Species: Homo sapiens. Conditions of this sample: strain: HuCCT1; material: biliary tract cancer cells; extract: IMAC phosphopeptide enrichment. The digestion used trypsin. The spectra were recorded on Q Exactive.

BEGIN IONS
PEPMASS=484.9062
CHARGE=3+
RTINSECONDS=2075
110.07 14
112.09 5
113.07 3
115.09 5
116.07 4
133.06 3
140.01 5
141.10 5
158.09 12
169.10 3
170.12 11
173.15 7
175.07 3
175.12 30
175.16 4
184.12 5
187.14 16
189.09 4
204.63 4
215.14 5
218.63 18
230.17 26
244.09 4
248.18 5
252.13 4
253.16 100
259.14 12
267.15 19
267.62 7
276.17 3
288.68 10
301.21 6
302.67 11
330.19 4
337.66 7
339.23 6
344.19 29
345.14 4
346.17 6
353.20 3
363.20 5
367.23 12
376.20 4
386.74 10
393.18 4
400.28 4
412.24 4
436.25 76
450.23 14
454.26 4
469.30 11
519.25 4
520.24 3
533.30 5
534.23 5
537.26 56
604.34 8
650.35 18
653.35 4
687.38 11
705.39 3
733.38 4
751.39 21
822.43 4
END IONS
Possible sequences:
1) (+229.16)-HS(+79.97)PATISSSTR (confident)
Theoretical neutral mass: 1451.6973 Da; Precursor mass error: -0.3 ppm; Intensity explained: 64%; Backbone bonds with an ion: 10 of 10; Taxon: Homo sapiens; Observed mass: 1451.697 Da; Order not shown by the fragments: none
What each peak is:
110.07 → imm. H
112.09 → imm. R-NH3
141.10 → internal PA-CO
158.09 → y1-NH3
169.10 → internal PA
175.07 → internal SS
175.12 → y1
184.12 → b1²⁺
187.14 → internal TI-CO
189.09 → internal ST
215.14 → internal TI
218.63 → b2-H3PO4²⁺
230.17 → tag ion
259.14 → y2-NH3
267.15 → b3-H3PO4²⁺
267.62 → b2²⁺
276.17 → y2
302.67 → b4-H3PO4²⁺
339.23 → a1
346.17 → y3-NH3
353.20 → b5-H3PO4²⁺
363.20 → y3
367.23 → b1
376.20 → y7²⁺
393.18 → b5-H2O²⁺
436.25 → b2-H3PO4
450.23 → y4
519.25 → y5-H2O
520.24 → y5-NH3
533.30 → b3-H3PO4
534.23 → b2
537.26 → y5
604.34 → b4-H3PO4
650.35 → y6
705.39 → b5-H3PO4
733.38 → y7-H2O
751.39 → y7
822.43 → y8